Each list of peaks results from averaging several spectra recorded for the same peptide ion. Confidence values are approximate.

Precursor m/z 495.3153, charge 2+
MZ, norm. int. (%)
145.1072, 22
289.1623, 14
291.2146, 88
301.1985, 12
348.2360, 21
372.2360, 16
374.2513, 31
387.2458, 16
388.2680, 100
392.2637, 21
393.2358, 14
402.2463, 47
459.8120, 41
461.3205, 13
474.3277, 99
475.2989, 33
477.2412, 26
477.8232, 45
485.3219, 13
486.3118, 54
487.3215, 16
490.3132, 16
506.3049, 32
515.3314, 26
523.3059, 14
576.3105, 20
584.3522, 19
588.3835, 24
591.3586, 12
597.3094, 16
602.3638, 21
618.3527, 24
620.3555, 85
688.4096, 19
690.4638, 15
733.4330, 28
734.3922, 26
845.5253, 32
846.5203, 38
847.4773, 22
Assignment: (itraq4)-GSLLSPK(itraq4)
Certainty: secure, 99%
Other candidates: none found
Modifications: an iTRAQ 4-plex tag on the N-terminus and an iTRAQ 4-plex tag on K7
Elemental formula: C39[13C]6H80N10[15N]2O12
Bond coverage: 5 of 6
Assigned peaks: 388.2680 y2, 291.2146 y1, 486.3118 prec-18^2+, 402.2463 b3, 475.2989 y3, 374.2513 a3, 515.3314 b4, 588.3835 y4, 145.1072 tag ion, 602.3638 b5, 584.3522 b5-18, 289.1623 b2

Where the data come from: The biological material was derived from Plasmodium falciparum. The method of fragmentation was HCD.